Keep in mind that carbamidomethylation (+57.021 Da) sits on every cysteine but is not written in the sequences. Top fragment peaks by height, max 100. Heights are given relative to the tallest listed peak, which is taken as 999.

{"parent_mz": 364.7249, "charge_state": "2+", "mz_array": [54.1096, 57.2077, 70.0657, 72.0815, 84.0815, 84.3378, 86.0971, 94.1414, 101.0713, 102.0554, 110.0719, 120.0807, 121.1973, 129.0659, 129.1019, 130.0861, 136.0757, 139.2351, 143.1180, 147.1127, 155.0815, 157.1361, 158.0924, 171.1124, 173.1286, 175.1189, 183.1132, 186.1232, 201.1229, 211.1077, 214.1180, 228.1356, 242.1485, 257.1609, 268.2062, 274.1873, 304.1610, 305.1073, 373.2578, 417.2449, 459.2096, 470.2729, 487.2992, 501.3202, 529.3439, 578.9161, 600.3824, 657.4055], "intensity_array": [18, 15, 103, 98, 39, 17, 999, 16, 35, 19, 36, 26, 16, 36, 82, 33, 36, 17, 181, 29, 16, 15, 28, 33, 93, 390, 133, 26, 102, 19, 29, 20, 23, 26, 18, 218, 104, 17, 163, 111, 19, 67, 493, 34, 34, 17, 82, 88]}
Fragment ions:
- y1, 175.1189
- y2, 274.1873
- y3, 373.2578
- y4, 487.2992
- y5, 600.3824
- y6, 657.4055
- b2, 129.0659
- b3, 242.1485
- y1-NH3, 158.0924
- y2-NH3, 257.1609
- y4-NH3, 470.2729
- a2, 101.0713
- int. GL-CO, 143.1180
- int. GL, 171.1124
- int. NV-CO, 186.1232
- int. NV, 214.1180
- int. LN, 228.1356
- immonium V, 72.0815
- immonium L/I, 86.0971
Hits:
1. AGLNVVR - firm
PTMs: none | Chemical formula: C31H57N11O9 | Error: +1.6 ppm | Intensity explained: 71% | Cleavages seen: 6 of 6 | Source protein: Pyruvate kinase (BJF96_g1219, A0A2J8CF38) | Residues: 56-62 | Neutral mass: 727.435 Da | Order taken from the database: none

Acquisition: organism=Verticillium dahliae JR2. Conditions of this sample: strain: JR2; material: mycelium; medium: potato dextrose medium; time: 72 h growth; extract: GFP-Trap affinity pull-down. Proteins were subjected to digestion with trypsin. Instrument: Q Exactive HF. The software merged each recognised isotope cluster into one peak at charge 1.